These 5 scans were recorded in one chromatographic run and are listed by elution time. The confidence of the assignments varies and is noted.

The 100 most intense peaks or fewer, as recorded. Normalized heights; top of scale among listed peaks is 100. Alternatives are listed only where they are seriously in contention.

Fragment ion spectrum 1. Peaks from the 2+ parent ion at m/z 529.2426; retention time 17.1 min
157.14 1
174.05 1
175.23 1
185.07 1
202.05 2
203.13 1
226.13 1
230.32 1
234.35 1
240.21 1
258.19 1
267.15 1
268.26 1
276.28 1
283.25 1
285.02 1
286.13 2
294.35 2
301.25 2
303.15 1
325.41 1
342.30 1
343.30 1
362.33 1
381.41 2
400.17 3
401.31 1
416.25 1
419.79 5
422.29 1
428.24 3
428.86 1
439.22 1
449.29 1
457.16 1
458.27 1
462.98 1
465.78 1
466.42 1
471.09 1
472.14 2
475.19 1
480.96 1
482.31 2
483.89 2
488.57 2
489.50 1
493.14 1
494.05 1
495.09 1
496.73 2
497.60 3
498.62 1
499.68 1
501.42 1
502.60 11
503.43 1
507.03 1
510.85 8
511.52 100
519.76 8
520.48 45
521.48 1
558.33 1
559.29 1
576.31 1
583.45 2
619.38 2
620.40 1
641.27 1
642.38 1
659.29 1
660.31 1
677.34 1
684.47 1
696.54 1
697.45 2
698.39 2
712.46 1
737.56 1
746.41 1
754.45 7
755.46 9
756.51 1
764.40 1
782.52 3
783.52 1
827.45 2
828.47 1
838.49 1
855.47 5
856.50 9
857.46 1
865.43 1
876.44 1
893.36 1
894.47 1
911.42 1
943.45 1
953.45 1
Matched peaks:
381.41: y3
583.45: y5
755.46: y7
856.50: y8
202.05: b2
419.79: y8-18^2
520.48: p-18^2
756.51: y7 13C
857.46: y8 13C
Shortlist:
1. NSTGN[Deamidated]TTSFK | strong
2. N[Deamidated]STGNTTSFK | very weak

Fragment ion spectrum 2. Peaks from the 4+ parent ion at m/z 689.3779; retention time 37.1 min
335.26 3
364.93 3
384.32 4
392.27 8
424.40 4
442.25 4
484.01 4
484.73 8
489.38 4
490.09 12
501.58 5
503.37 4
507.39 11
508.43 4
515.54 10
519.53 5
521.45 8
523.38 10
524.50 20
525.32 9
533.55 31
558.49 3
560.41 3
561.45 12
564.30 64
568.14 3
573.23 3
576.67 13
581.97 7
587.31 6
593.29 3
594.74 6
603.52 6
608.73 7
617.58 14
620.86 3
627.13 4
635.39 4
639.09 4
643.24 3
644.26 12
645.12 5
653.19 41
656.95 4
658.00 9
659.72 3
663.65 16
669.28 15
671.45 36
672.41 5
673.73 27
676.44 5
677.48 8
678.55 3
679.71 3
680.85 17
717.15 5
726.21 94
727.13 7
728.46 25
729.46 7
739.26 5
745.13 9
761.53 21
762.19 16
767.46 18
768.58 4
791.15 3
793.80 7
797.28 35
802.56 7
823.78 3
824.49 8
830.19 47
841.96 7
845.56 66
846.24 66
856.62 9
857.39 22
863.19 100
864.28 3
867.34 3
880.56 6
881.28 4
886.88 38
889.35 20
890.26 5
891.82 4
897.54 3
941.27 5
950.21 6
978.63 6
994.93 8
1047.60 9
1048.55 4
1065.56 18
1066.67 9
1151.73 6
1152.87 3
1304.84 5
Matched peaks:
392.27: y4
489.38: y5
560.41: y6
728.46: y8
856.62: y9
1151.73: y12
576.67: y12^2
677.48: y14^2
726.21: y15^2
761.53: y16^2
797.28: y17^2
845.56: y18^2
564.30: y18^3
889.35: y19^2
994.93: y21^2
663.65: y21^3
745.13: y23^3
830.19: y25^3
863.19: y26^3
886.88: y27^3
523.38: b5
767.46: b7
978.63: b9
490.09: b9^2
1065.56: b10
533.55: b10^2
617.58: b12^2
653.19: b13^2
802.56: b16^2
950.21: b19^2
1047.60: b10-18
729.46: y8 13C
768.58: b7 13C
1066.67: b10 13C
1152.87: y12 13C
Shortlist:
1. PAVVRPM[Oxidation]PNSPAAPTTPVVKPAAPSTGK | very strong

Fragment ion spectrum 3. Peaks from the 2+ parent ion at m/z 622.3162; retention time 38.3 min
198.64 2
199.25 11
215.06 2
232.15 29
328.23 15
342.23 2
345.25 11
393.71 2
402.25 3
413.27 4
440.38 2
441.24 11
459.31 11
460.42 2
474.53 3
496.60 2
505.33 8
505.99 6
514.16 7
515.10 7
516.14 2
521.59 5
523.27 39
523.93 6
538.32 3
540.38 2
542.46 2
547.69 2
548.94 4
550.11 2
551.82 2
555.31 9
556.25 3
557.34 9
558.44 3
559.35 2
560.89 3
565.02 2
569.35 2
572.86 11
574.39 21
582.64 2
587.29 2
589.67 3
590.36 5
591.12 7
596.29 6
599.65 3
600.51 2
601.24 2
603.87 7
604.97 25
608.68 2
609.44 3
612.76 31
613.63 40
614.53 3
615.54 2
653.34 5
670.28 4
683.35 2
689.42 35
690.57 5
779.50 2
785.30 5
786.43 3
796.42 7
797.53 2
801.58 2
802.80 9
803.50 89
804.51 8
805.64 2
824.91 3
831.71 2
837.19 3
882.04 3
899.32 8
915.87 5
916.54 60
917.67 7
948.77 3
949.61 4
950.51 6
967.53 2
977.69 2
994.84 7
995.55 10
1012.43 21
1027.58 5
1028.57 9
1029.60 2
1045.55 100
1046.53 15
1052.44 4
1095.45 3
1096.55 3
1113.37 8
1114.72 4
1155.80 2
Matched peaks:
232.15: y2
345.25: y3
459.31: y4
574.39: y5
689.42: y6
803.50: y7
916.54: y8
1045.55: y9
523.27: y9^2
572.86: y10^2
199.25: b2
328.23: b3
441.24: b4
555.31: b5
670.28: b6
1012.43: b9
557.34: y5-17
1027.58: y9-18
1028.57: y9-17
538.32: b5-17
653.34: b6-17
995.55: b9-17
1052.44: b10-17
413.27: a4
613.63: p-18^2
460.42: y4 13C
556.25: b5 13C
558.44: y5-17 13C
690.57: y6 13C
804.51: y7 13C
917.67: y8 13C
1029.60: y9-17 13C
1046.53: y9 13C
Shortlist:
1. VVELNDN[Deamidated]NIGR | moderate
2. VVELNDNN[Deamidated]IGR | very weak

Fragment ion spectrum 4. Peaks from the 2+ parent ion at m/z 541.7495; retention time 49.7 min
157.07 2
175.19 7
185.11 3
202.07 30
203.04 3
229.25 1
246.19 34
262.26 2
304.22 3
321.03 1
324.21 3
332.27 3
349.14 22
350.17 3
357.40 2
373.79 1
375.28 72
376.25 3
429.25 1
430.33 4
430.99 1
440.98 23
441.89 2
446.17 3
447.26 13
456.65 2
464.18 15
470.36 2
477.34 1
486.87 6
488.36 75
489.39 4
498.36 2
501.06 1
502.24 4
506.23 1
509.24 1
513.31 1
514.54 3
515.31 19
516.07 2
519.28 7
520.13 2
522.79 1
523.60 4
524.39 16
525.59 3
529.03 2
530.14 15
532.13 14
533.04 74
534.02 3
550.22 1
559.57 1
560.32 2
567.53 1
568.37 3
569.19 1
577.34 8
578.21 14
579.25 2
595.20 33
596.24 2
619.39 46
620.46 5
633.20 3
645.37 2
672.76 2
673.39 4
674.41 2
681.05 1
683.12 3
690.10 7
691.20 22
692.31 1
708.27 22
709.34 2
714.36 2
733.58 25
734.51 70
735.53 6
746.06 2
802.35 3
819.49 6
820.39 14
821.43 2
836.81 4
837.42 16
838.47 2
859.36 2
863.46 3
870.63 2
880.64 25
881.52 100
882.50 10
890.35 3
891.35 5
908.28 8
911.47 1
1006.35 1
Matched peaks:
175.19: y1
246.19: y2
375.28: y3
488.36: y4
619.39: y5
734.51: y6
881.52: y7
498.36: y8^2
202.07: b2
349.14: b3
464.18: b4
595.20: b5
708.27: b6
837.42: b7
908.28: b8
470.36: y4-18
863.46: y7-18
185.11: b2-17
332.27: b3-17
446.17: b4-18
447.26: b4-17
577.34: b5-18
578.21: b5-17
820.39: b7-17
890.35: b8-18
891.35: b8-17
533.04: p-18^2
350.17: b3 13C
376.25: y3 13C
489.39: y4 13C
579.25: b5-17 13C
596.24: b5 13C
620.46: y5 13C
709.34: b6 13C
735.53: y6 13C
821.43: b7-17 13C
838.47: b7 13C
882.50: y7 13C
Shortlist:
1. SNFN[Deamidated]MLEAR | strong

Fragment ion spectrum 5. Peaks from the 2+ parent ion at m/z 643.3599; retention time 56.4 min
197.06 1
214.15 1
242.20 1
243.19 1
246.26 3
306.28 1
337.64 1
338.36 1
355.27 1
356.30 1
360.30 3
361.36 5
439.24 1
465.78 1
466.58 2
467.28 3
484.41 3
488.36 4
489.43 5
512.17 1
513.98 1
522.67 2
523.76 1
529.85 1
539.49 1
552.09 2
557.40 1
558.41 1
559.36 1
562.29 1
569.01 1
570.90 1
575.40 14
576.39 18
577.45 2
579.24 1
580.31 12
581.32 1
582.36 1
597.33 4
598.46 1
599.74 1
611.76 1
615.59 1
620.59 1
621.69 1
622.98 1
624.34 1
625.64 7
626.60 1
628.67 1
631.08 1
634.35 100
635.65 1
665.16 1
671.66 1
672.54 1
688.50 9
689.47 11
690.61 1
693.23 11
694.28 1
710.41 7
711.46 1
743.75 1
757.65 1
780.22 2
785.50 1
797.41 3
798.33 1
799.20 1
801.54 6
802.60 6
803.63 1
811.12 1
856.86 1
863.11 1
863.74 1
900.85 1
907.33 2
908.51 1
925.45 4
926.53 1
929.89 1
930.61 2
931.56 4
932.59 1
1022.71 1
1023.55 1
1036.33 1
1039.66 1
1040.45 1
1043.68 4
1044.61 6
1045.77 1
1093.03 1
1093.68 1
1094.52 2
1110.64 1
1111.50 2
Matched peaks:
246.26: y2
361.36: y3
489.43: y4
576.39: y5
689.47: y6
802.60: y7
931.56: y8
1044.61: y9
484.41: b4
597.33: b5
710.41: b6
797.41: b7
925.45: b8
467.28: b4-17
580.31: b5-17
634.35: p-18^2
577.45: y5 13C
581.32: b5-17 13C
598.46: b5 13C
690.61: y6 13C
711.46: b6 13C
798.33: b7 13C
803.63: y7 13C
926.53: b8 13C
932.59: y8 13C
1045.77: y9 13C
Shortlist:
1. QILEIISQN[Deamidated]AR | strong

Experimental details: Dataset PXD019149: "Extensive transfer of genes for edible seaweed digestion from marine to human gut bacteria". The sample derives from Bacteroides thetaiotaomicron. Protease for the digest: trypsin. Instrument: LTQ Orbitrap Classic (fragmentation by CID). Expect fragment mass errors of up to 0.5 m/z.